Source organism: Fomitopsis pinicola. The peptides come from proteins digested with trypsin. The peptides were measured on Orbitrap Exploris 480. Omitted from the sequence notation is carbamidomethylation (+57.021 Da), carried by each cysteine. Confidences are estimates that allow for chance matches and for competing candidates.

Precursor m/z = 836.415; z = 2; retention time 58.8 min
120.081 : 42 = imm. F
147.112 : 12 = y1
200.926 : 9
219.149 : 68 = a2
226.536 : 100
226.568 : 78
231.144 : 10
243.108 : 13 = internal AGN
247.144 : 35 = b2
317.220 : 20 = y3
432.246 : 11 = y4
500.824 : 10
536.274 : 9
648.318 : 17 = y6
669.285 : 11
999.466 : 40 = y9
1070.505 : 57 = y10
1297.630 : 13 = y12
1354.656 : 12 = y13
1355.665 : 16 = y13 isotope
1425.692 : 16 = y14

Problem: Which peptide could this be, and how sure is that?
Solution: VFAGNLAYSTTDDGLK
Confidence: 99%